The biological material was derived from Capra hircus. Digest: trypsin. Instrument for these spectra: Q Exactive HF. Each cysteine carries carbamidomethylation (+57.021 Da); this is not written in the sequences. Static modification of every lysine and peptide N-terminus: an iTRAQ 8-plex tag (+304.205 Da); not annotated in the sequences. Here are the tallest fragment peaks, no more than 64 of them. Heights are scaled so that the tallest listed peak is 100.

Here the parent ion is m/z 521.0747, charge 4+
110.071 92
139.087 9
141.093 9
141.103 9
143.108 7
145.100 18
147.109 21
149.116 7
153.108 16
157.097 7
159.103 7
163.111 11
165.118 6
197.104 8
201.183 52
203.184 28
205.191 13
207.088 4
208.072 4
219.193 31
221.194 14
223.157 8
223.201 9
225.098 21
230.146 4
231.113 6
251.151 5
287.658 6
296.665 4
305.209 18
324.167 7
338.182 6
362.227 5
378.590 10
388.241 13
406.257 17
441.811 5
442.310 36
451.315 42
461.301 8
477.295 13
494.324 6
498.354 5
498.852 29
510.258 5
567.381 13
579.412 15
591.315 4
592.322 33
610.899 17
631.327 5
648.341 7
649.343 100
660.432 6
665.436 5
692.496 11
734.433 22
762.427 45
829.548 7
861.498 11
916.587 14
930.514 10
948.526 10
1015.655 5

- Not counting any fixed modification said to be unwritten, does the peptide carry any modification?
  Nope.

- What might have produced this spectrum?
  TADGIVSHLKK (high)

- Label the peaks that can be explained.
  H immonium (110.071), int. SH-CO (197.104), int. SH-H2O (207.088), int. SH (225.098), int. HL (251.151), cleaved tag (305.209), int. VSH (324.167), int. SHL (338.182), y4^3+ (378.590), b1 (406.257), y2^2+ (442.310), y1 (451.315), b2 (477.295), y3^2+ (498.852), y4^2+ (567.381), b3 (592.322), y5^2+ (610.899), b4-H2O (631.327), b4 (649.343), y6^2+ (660.432), a5 (734.433), b5 (762.427), b6 (861.498), b7-H2O (930.514), b7 (948.526)

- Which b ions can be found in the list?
  b1, b2, b3, b4, b5, b6 and b7.

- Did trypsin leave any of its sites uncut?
  The count is 1, after K10.